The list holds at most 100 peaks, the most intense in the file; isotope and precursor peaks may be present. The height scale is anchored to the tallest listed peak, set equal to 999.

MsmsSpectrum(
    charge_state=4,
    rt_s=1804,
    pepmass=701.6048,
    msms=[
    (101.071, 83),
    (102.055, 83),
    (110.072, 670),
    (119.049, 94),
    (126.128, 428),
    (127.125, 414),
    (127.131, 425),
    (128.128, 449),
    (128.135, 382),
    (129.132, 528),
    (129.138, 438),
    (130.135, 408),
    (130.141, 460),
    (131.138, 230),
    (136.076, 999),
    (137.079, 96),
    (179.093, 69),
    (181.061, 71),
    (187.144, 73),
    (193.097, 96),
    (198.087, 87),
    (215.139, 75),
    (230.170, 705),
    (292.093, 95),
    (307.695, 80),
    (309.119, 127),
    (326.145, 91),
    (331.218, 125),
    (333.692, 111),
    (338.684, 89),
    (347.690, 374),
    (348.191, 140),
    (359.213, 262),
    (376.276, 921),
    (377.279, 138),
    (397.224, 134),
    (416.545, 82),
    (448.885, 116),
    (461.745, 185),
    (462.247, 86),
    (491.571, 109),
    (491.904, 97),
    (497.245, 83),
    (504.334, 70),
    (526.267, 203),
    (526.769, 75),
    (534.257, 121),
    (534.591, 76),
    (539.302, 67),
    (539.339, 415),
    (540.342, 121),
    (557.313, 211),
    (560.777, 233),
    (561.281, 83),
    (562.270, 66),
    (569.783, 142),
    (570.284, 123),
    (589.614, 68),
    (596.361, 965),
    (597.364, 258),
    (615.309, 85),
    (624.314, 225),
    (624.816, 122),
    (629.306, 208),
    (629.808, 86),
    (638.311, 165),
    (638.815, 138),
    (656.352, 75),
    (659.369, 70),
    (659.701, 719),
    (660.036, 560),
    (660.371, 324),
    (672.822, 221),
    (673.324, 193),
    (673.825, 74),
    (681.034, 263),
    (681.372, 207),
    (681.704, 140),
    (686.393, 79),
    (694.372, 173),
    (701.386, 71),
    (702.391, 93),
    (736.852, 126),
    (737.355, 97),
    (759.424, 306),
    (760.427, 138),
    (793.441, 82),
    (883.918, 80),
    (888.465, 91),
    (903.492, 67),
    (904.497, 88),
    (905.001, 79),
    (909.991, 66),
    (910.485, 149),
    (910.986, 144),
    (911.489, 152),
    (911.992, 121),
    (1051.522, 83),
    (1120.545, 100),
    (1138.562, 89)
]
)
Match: [+229.1629]-EPTHVEESHS[-18.0106]QQTTLEYGYK[+229.1629]
Confidence in the match: high, 85%
Alternatives: [+229.1629]-EPTHVEES[-18.0106]HSQQTTLEYGYK[+229.1629] (very low, 5%)
Localization is not certain.
Modifications: a TMT 6/10/11-plex tag on the N-terminus, dehydration on S10 and a TMT 6/10/11-plex tag on K20; Calculated mass: 2802.3866 Da; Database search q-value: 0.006; Observed mass: 2802.390 Da; Stretches of unproven order: P2-T3, T13-L15
Assigned peaks (top candidate): 101.071 Imm-Q | 102.055 Imm-E | 110.072 Imm-H | 126.128 tag reporter | 127.125 tag reporter | 127.131 tag reporter | 128.128 tag reporter | 128.135 tag reporter | 129.132 tag reporter | 129.138 tag reporter | 130.135 tag reporter | 130.141 tag reporter | 131.138 tag reporter | 136.076 Imm-Y | 137.079 Imm-Y M+1 | 187.144 int. TL-CO | 198.087 int. S[-18.0106]Q | 215.139 int. TL | 230.170 cleaved tag | 326.145 int. S[-18.0106]QQ | 331.218 a1 | 338.684 b4-H2O^2 | 347.690 b4^2 | 348.191 b4^2 M+1 | 359.213 b1 | 376.276 y1 | 377.279 y1 M+1 | 397.224 b5^2 | 448.885 b10^3 | 461.745 b6^2 | 462.247 b6^2 M+1 | 491.571 b11^3 | 491.904 b11^3 M+1 | 526.267 b7^2 | 526.769 b7^2 M+1 | 534.257 b12^3 | 534.591 b12^3 M+1 | 539.302 b3-H2O | 539.339 y2 | 540.342 y2 M+1 | 557.313 b3 | 560.777 b8-H2O^2 | 561.281 b8-H2O^2 M+1 | 569.783 b8^2 | 570.284 b8^2 M+1 | 596.361 y3 | 597.364 y3 M+1 | 629.306 b9-H2O^2 | 629.808 b9-H2O^2 M+1 | 638.311 b9^2 | 638.815 b9^2 M+1 | 672.822 b10^2 | 673.324 b10^2 M+1 | 673.825 b10^2 M+2 | 694.372 b4 | 736.852 b11^2 | 737.355 b11^2 M+1 | 759.424 y4 | 760.427 y4 M+1 | 793.441 b5 | 888.465 y5 | 1051.522 b7 | 1120.545 b8-H2O | 1138.562 b8

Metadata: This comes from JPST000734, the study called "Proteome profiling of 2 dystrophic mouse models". Species sampled: Mus musculus. Sample conditions: strain: C57BL/6 background; material: tibialis anterior muscle; health: mixed: healthy and Duchenne muscular dystrophy models; multiplexed genotypes: wild type, mdx, mdx52 (3 mice each); fraction: IEF fraction 68. The proteins were cleaved with trypsin. Mass spectrometer Q Exactive, fragmentation HCD.